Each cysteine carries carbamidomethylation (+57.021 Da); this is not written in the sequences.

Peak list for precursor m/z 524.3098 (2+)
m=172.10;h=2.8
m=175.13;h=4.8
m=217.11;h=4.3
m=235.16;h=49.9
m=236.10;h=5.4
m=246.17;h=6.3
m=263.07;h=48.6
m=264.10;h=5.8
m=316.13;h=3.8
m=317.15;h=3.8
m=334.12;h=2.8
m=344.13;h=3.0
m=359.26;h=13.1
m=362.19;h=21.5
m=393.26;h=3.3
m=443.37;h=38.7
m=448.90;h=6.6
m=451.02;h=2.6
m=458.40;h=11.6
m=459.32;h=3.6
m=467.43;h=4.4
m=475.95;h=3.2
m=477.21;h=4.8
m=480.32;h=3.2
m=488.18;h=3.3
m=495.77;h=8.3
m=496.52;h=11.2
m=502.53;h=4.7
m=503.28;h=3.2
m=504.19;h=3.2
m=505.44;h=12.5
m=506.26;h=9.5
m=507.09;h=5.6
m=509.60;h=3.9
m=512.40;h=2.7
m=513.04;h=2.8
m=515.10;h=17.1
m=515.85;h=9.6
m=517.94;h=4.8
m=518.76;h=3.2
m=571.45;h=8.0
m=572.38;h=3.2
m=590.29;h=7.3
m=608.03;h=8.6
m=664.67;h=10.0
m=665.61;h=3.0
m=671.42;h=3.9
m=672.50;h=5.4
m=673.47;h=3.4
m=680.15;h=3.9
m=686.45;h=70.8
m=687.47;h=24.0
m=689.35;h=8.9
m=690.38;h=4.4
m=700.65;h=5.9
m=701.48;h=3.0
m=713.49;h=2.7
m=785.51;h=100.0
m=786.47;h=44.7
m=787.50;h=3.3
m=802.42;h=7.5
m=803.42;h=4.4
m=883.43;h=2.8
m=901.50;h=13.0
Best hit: DFVDLVLVK, 0.80; else something else, 0.20
Observed mass: 1046.605 Da
Peaks accounted for: 785.51 y7; 686.45 y6; 359.26 y3; 901.50 b8; 689.35 b6; 802.42 b7; 590.29 b5; 246.17 y2; 477.21 b4; 803.42 b7 isotope; 393.26 y7(2+)

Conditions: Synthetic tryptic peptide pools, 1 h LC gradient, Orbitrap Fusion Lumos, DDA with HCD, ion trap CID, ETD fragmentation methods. Experimental condition: run type: standard; material: synthetic tryptic peptide pool. Dissociation method: CID. Source: synthetic peptides.